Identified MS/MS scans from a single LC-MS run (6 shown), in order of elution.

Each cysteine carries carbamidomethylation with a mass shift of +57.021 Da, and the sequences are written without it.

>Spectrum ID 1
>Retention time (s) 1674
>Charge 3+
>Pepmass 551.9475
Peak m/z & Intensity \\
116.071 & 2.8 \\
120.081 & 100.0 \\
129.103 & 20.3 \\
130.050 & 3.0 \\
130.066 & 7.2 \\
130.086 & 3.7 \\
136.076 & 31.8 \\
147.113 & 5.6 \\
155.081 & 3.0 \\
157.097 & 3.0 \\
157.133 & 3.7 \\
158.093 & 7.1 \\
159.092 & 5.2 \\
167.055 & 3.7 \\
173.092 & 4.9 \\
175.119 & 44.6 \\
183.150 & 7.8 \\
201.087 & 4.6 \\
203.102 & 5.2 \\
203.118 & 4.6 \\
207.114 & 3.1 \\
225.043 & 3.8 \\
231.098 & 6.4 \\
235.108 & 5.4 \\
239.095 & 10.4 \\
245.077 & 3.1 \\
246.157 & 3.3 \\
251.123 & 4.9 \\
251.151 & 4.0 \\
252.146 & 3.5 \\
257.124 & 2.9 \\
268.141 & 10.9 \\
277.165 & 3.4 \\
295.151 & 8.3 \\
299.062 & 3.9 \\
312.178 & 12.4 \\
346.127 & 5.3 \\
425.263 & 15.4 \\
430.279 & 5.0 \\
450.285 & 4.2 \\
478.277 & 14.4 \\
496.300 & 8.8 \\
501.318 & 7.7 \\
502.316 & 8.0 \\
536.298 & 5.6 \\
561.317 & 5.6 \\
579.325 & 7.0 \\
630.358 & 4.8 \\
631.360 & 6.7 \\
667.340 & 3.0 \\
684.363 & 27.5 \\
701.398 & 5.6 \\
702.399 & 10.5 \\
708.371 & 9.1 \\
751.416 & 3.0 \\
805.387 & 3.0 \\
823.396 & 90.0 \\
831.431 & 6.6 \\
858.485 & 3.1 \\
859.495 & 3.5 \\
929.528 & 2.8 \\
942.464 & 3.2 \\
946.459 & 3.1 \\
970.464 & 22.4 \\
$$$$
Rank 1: [Gln->pyro-Glu]-QRPITEDFMGALHR
Posterior probability: 99%
Monoisotopic mass: 1652.8093 Da
Residues whose order the peaks leave open: Q1-R2, P3-I4
Ions assigned: y1 175.12 | y2 312.18 | y3 425.26 | y4 496.30 | y5++ 277.17 | y6 684.36 | y7 831.43 | y8 946.46 | b2 268.14 | b4 478.28 | b5 579.33 | b6 708.37 | b7 823.40 | b8 970.46 | y1-NH3 158.09 | y2-NH3 295.15 | y5-NH3 536.30 | y6-NH3 667.34 | b5-H2O 561.32 | b7-H2O 805.39 | a4 450.29 | a8 942.46 | internal-TE-CO 203.10 | internal-TE 231.10 | internal-ED 245.08 | internal-LH 251.15 | internal-TED 346.13 | imm F 120.08

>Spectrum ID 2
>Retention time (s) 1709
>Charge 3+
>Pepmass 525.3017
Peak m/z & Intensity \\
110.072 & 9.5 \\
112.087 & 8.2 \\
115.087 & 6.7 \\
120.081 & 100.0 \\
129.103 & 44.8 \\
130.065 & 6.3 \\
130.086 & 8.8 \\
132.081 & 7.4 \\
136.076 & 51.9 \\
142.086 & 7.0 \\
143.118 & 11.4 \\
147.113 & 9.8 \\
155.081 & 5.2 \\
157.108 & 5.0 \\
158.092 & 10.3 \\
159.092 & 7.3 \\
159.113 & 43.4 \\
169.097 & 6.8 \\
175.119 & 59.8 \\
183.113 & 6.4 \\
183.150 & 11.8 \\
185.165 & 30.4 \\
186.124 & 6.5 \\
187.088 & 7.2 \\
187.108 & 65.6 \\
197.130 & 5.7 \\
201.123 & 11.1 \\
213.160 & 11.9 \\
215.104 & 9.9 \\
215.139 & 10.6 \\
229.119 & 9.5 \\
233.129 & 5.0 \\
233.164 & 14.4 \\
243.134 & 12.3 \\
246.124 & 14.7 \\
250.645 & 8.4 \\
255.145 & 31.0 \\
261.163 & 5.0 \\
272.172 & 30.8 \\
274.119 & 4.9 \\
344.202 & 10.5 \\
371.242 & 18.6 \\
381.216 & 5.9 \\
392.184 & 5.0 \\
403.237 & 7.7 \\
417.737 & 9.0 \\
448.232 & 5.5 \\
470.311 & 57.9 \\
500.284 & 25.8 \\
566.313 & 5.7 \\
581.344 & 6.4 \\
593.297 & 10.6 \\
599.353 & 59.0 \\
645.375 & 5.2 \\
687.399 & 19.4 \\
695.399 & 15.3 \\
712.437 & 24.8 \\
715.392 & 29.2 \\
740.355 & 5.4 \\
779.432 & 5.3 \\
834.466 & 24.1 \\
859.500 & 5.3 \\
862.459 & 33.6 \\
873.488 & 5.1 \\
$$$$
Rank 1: AGYRGPLFLEVVPR
Posterior probability: 99%
Monoisotopic mass: 1572.8776 Da
Residues whose order the peaks leave open: A1-R4, G5-L7
Ions assigned: y1 175.12 | y2 272.17 | y3 371.24 | y3++ 186.12 | y4 470.31 | y5 599.35 | y6 712.44 | y7 859.50 | b4 448.23 | b7 715.39 | b8 862.46 | y1-H2O 157.11 | y1-NH3 158.09 | y2-NH3 255.15 | y5-H2O 581.34 | b3-H2O 274.12 | a7 687.40 | a8 834.47 | internal-GP 155.08 | internal-VP 197.13 | internal-EV-CO 201.12 | internal-LE-CO 215.14 | internal-EV 229.12 | internal-LF-CO 233.16 | internal-LE 243.13 | internal-LF 261.16 | imm R-NH3 112.09 | imm F 120.08 | imm Y 136.08

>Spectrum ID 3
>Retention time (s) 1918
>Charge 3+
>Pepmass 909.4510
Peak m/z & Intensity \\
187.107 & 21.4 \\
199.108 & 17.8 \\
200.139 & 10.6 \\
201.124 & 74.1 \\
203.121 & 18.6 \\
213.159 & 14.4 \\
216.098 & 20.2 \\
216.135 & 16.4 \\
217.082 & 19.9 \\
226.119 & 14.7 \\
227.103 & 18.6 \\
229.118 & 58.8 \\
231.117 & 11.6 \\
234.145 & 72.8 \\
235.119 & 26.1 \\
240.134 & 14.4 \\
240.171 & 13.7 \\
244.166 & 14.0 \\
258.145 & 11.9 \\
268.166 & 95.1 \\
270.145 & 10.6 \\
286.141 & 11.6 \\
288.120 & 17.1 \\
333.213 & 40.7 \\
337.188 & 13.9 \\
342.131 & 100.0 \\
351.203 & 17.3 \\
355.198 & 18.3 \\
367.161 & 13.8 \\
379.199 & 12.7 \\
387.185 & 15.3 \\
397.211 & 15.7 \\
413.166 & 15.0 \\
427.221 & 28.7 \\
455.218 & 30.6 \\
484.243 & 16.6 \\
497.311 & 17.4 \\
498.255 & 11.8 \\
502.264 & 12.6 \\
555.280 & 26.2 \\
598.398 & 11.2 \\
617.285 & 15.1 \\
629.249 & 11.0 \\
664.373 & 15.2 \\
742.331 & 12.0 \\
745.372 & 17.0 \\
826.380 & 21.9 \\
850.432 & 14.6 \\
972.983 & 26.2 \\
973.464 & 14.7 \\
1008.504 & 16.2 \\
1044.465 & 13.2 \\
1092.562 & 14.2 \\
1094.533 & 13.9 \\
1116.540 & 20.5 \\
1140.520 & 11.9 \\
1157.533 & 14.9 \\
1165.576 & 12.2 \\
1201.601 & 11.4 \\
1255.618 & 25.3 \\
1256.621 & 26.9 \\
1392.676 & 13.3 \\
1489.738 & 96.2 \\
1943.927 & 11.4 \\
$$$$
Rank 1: VEPAVSEAPEDIPHYELADMSIVSK
Posterior probability: 90%
Monoisotopic mass: 2725.3157 Da
Residues whose order the peaks leave open: V1-E2, P3-A4, V5-A8, P9-I12, E16-L17, A18-D19, M20-I22, S24-K25
Ions assigned: y2 234.15 | y3 333.21 | y6 664.37 | y8 850.43 | y10 1092.56 | y11 1255.62 | y12 1392.68 | y13 1489.74 | y13++ 745.37 | y17 1943.93 | y21++ 1165.58 | b2 229.12 | b4 397.21 | y2-H2O 216.14 | b4-H2O 379.20 | a2 201.12 | internal-AVS-H2O 240.13 | internal-AVS 258.15 | internal-PAV 268.17 | internal-SEA 288.12 | internal-PED 342.13 | internal-PAVS 355.20 | internal-AVSE 387.19 | internal-APED 413.17 | internal-PEDI 455.22 | internal-PAVSE 484.24 | internal-PAVSEA 555.28 | y11 13C 1256.62

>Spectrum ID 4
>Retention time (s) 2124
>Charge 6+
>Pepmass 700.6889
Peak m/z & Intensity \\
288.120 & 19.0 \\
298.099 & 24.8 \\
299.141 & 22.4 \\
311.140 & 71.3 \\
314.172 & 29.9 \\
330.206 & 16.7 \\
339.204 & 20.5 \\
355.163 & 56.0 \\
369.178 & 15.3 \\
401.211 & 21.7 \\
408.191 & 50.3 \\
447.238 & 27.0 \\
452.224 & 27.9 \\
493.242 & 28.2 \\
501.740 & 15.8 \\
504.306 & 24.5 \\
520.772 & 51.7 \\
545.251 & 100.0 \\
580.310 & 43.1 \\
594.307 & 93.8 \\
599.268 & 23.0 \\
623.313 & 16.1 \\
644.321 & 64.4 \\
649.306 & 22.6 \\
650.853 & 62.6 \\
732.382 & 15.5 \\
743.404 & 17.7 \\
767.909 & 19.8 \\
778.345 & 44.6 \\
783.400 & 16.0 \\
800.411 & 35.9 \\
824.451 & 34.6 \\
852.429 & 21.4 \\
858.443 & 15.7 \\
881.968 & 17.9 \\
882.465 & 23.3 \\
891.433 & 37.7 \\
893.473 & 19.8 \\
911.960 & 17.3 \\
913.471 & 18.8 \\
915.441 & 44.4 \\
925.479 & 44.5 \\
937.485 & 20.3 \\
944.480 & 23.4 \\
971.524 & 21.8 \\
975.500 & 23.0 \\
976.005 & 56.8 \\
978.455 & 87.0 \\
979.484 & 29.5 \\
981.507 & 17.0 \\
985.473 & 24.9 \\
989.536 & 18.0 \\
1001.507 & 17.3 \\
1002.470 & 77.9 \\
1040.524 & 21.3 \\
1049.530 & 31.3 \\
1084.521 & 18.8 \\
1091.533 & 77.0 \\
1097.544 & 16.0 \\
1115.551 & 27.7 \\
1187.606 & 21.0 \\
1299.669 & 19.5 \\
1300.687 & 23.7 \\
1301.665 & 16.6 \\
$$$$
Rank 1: M[Oxidation]NTVHVGETVPEQFKLDLKAEQEM[Oxidation]LALLSDGVVHCTK
Posterior probability: 90%
Monoisotopic mass: 4198.0749 Da
Residues whose order the peaks leave open: M1-H5, V6-V10, P11-A20, E21-L25, A26-L27, G31-V32, C35-K37
Ions assigned: y3 408.19 | y4 545.25 | y5 644.32 | y7 800.41 | y8 915.44 | y9 1002.47 | y9++ 501.74 | y10 1115.55 | y12 1299.67 | y17+++ 649.31 | b5 599.27 | b10 1084.52 | y10-H2O 1097.54 | b7-H2O++ 369.18 | internal-GET 288.12 | internal-PEQ 355.16 | internal-NTVH 452.22

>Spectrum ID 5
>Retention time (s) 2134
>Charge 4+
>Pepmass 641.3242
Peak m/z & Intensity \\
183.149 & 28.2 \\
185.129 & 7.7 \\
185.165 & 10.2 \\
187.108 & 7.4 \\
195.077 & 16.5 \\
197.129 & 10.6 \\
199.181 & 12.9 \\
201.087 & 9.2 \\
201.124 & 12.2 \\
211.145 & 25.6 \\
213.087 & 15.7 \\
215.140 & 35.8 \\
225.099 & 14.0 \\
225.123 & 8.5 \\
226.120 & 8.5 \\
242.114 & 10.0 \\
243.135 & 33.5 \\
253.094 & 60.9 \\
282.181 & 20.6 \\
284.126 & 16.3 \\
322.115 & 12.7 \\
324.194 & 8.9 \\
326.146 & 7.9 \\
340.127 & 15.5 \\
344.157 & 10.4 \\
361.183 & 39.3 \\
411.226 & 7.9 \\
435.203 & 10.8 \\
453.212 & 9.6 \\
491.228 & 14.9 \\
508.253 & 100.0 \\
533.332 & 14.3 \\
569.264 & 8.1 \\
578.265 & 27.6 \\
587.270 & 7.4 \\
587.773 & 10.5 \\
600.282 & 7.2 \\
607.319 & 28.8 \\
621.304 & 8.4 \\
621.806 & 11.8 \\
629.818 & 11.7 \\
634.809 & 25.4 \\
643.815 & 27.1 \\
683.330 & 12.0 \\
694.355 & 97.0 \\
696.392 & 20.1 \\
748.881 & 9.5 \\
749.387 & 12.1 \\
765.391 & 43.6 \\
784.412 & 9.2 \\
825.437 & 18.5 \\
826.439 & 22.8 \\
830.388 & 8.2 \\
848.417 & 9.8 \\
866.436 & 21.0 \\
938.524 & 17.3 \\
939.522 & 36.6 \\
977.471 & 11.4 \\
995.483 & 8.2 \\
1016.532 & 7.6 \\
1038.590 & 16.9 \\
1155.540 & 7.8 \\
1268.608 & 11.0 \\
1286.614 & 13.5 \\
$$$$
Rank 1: DHSIFTFHSTLPLAETASVFGER
Posterior probability: 99%
Monoisotopic mass: 2561.2551 Da
Residues whose order the peaks leave open: D1-H2, T6-T10, P12-L13, G21-R23
Ions assigned: y3 361.18 | y4 508.25 | y5 607.32 | y6 694.36 | y7 765.39 | y8 866.44 | y9 995.48 | b2 253.09 | b3 340.13 | b4 453.21 | b5 600.28 | b10++ 587.27 | b11 1286.61 | b11++ 643.82 | b13++ 748.88 | b14++ 784.41 | y3-NH3 344.16 | y4-NH3 491.23 | y8-H2O 848.42 | y9-H2O 977.47 | y12-H2O++ 629.82 | b3-H2O 322.12 | b4-H2O 435.20 | b7-H2O 830.39 | b10-H2O 1155.54 | b10-H2O++ 578.27 | b11-H2O 1268.61 | b11-H2O++ 634.81 | b12-H2O++ 683.33 | a2 225.10 | internal-LP-CO 183.15 | internal-LA 185.13 | internal-SV 187.11 | internal-TL-H2O 197.13 | internal-AE 201.09 | internal-SI 201.12 | internal-LP 211.15 | internal-TL 215.14 | internal-PLA 282.18 | internal-HST 326.15 | internal-PLAE 411.23 | b10++ 13C 587.77 | b13++ 13C 749.39

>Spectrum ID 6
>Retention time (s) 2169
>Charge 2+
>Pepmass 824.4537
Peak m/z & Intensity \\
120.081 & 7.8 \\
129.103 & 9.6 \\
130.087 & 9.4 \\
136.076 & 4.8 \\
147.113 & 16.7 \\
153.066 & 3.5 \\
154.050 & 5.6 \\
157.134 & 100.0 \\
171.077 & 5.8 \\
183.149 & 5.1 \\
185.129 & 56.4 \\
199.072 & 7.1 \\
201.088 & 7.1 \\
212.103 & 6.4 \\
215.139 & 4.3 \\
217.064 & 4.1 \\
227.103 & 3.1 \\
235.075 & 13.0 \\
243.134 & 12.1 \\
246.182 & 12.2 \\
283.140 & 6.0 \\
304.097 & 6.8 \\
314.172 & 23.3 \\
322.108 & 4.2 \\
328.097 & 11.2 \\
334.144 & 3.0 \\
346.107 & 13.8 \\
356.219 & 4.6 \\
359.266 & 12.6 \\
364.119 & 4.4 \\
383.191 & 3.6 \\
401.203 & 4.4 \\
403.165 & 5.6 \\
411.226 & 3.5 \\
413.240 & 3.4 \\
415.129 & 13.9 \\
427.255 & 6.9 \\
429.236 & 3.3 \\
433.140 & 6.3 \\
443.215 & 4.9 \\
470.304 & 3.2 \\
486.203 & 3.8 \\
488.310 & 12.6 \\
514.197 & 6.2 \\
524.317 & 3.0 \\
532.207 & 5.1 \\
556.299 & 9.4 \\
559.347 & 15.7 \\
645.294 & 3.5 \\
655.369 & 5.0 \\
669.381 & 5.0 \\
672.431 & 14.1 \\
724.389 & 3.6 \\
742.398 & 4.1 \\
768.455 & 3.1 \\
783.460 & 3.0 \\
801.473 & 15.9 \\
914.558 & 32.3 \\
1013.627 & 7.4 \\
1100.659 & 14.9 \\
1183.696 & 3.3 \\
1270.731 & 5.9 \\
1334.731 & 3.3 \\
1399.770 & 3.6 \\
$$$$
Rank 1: AIESM[Oxidation]SVLELAELVK
Posterior probability: 99%
Monoisotopic mass: 1646.8801 Da
Residues whose order the peaks leave open: A1-I2
Ions assigned: y1 147.11 | y2 246.18 | y3 359.27 | y4 488.31 | y5 559.35 | y6 672.43 | y7 801.47 | y8 914.56 | y9 1013.63 | y10 1100.66 | y12 1334.73 | b2 185.13 | b3 314.17 | b4 401.20 | y1-H2O 129.10 | y1-NH3 130.09 | y7-H2O 783.46 | y11-CH4SO 1183.70 | y12-CH4SO 1270.73 | y13-CH4SO 1399.77 | b4-H2O 383.19 | a2 157.13 | internal-AE 201.09 | internal-IE-CO 215.14 | internal-SM[Oxidation]-H2O 217.06 | internal-SM[Oxidation] 235.08 | internal-IE 243.13 | internal-SM[Oxidation]S-H2O 304.10 | internal-SM[Oxidation]S 322.11 | internal-M[Oxidation]SV 334.14 | internal-ESM[Oxidation]-H2O 346.11 | internal-LEL 356.22 | internal-ESM[Oxidation] 364.12 | internal-AELV 413.24 | internal-LELA 427.26 | internal-SVLE 429.24 | internal-ELAE 443.22

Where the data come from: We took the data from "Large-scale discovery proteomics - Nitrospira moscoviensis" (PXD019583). Species: Nitrospira moscoviensis. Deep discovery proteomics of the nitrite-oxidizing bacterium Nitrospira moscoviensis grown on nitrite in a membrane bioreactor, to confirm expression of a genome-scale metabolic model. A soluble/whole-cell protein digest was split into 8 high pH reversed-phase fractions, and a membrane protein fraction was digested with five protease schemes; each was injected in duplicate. Sample details: strain: M-1; genome: NZ_CP011801.1; material: cells; medium: NOB mineral salts medium with nitrite; setting: membrane bioreactor, steady state; extract: membrane protein fraction (DDM solubilised). Protein digestion was performed with trypsin. The experiment used Q Exactive as its mass spectrometer.